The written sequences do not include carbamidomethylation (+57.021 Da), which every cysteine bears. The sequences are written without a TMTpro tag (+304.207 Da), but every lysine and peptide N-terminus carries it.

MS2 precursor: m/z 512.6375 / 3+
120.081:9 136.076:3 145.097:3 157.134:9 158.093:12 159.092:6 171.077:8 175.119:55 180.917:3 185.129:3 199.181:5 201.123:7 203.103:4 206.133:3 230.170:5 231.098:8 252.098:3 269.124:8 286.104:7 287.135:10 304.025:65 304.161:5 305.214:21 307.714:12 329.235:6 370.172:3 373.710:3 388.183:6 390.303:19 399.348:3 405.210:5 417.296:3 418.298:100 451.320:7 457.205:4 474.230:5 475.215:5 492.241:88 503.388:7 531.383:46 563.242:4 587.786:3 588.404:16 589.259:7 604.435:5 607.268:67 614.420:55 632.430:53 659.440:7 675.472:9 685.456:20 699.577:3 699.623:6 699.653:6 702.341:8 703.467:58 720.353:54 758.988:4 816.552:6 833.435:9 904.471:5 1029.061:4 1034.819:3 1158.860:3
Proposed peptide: LLTAILDSTER, probability 0.99
PTMs: only the fixed ones
Chemical formula: C61[13C]7H119N15[15N]2O22
Monoisotopic mass: 1534.8891 Da
Bond coverage: 10 of 10
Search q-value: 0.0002
Protein match: Kynureninase (Kynu, P70712)
Protein positions: 453-463
Protein's organism: Rattus norvegicus
Residues whose order the peaks leave open: none
Annotated peaks: 175.119 (y1) | 304.161 (y2) | 405.210 (y3) | 492.241 (y4) | 607.268 (y5) | 720.353 (y6) | 833.435 (y7) | 904.471 (y8) | 418.298 (b1) | 531.383 (b2) | 632.430 (b3) | 703.467 (b4) | 816.552 (b5) | 158.093 (y1-NH3) | 287.135 (y2-NH3) | 388.183 (y3-NH3) | 474.230 (y4-H2O) | 475.215 (y4-NH3) | 589.259 (y5-H2O) | 702.341 (y6-H2O) | 614.420 (b3-H2O) | 685.456 (b4-H2O) | 390.303 (a1) | 503.388 (a2) | 604.435 (a3) | 675.472 (a4) | 157.134 (internal-AI-CO) | 185.129 (internal-AI) | 203.103 (internal-TE-CO) | 231.098 (internal-TE) | 305.214 (whole tag)

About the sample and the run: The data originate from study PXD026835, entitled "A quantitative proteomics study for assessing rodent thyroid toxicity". This sample is of Rattus norvegicus origin. The sample: strain: Wistar (RjHan:WI), male; material: liver; fraction: 2. The digestion used trypsin. Which instrument and fragmentation? Q Exactive HF and HCD.